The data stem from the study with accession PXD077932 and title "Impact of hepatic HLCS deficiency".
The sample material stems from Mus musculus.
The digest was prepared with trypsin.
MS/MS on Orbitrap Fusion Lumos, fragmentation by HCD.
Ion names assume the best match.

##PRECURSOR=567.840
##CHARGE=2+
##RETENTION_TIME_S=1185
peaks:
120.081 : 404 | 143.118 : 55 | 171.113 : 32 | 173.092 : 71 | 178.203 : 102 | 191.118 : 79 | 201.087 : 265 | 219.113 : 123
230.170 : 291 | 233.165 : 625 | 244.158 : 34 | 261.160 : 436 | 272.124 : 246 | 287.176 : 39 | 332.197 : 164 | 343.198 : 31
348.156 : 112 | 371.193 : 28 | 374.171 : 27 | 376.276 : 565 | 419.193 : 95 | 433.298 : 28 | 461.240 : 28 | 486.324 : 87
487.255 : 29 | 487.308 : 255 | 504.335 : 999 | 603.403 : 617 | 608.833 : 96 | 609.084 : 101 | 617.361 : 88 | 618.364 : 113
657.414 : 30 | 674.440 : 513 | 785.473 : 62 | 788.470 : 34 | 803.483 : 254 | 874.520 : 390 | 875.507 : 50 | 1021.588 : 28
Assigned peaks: 376.276 is y1; 504.335 is y2; 603.403 is y3; 674.440 is y4; 803.483 is y5; 874.520 is y6; 1021.588 is y7; 261.160 is b2; 332.197 is b3; 461.240 is b4; 486.324 is y2-H2O; 487.308 is y2-NH3; 657.414 is y4-NH3; 785.473 is y5-H2O; 233.165 is a2; 143.118 is internal-AV-CO; 171.113 is internal-AV; 173.092 is internal-AE-CO; 191.118 is internal-FA-CO; 201.087 is internal-AE; 219.113 is internal-FA; 272.124 is internal-AEA; 348.156 is internal-FAE; 371.193 is internal-AEAV; 419.193 is internal-FAEA; 120.081 is imm F; 230.170 is intact tag
Sequences that fit: {"LFAEAVQK(+229.16)": "almost certain, 99%"}
Modified residues: a TMT 6/10/11-plex tag on K8 | Chemical formula: C50[13C]4H88N11[15N]O14 | Calculated mass: 1133.6647 Da | Organism: Mus musculus | Measured neutral mass: 1133.665 Da